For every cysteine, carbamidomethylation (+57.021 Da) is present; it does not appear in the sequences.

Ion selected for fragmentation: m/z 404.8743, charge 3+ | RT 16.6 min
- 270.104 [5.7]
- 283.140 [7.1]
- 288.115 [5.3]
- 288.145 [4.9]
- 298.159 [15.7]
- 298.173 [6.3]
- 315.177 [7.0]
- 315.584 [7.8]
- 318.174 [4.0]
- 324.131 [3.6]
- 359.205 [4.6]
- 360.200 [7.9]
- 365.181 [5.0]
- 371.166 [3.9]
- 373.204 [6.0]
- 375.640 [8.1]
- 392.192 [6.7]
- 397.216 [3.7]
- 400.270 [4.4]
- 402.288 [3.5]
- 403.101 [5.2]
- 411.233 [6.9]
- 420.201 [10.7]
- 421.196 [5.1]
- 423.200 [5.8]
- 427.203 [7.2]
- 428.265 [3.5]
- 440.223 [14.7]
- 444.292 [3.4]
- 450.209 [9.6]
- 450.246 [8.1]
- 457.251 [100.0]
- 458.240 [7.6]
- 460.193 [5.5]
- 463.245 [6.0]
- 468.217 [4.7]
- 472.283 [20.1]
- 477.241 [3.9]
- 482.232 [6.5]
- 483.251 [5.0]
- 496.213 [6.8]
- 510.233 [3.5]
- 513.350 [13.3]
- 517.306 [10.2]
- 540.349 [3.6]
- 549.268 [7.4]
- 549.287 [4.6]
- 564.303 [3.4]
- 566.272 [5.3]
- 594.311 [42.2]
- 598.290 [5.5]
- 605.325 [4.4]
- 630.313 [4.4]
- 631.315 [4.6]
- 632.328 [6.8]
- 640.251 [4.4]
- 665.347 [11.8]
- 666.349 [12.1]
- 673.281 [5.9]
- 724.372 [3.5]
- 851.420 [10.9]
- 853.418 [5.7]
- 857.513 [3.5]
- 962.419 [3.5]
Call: FLTGEAHPNAR
How sure: confident
Modified residues: none | Monoisotopic mass: 1211.6047 Da | Mass error: -3.0 ppm | Bond coverage: 4 of 10 | Precursor neutral mass: 1211.601 Da
Peaks accounted for: int PNA = 283.140; y3 = 360.200; int AHPN = 420.201; y4-NH3 = 440.223; y4 = 457.251; y9-NH3++ = 468.217; y5 = 594.311; y6 = 665.347; b8 = 853.418

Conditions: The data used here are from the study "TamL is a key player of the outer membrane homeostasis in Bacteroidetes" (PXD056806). organism=Flavobacterium johnsoniae. The sample: medium: CYE medium. The proteins underwent trypsin digestion. Acquisition was done on timsTOF Pro.